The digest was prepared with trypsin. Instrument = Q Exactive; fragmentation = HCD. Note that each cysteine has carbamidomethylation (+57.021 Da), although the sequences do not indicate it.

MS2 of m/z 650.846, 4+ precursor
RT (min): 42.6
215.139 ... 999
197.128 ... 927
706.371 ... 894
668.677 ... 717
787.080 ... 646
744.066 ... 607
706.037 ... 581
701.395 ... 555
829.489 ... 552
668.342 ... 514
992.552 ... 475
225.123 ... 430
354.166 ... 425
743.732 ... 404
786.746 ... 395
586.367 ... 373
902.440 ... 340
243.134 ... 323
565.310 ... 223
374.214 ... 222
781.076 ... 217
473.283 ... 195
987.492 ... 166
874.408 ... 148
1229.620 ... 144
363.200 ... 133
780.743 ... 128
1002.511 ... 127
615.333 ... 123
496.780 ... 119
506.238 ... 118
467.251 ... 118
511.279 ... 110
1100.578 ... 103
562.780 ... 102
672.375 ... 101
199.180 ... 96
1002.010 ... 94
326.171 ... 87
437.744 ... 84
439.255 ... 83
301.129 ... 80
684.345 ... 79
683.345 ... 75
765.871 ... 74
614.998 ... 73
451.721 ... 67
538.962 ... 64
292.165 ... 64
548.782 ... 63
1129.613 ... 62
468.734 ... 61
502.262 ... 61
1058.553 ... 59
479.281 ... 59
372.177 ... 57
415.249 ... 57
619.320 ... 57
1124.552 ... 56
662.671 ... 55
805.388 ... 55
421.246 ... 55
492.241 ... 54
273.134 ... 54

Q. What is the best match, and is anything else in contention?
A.
* ELELLCLDRDTLHYKDLVAQR [high]

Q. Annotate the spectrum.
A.
y3: 374.214
y4: 473.283
y5: 586.367
y6: 701.395
y7: 829.489
y7++: 415.249
y8: 992.552
y8++: 496.780
y9: 1129.613
y9++: 565.310
y11++: 672.375
y13+++: 538.962
y15+++: 614.998
y16++: 1002.010
y16+++: 668.342
y17++: 1058.553
y17+++: 706.037
y18+++: 743.732
y19+++: 786.746
b2: 243.134
b3: 372.177
b2-H2O: 225.123
b3-H2O: 354.166
b4-H2O: 467.251
a2: 215.139
internal-HY-CO: 273.134
internal-YK: 292.165
internal-HY: 301.129
y15+++ 13C: 615.333
y16+++ 13C: 668.677
y17+++ 13C: 706.371
y18+++ 13C: 744.066
y19+++ 13C: 787.080
y16++ 13C: 1002.511

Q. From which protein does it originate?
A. Argininosuccinate synthase (argG, A3DBU1, Acetivibrio thermocellus), residues 289 to 309 (other genes whose proteins hold it: 1).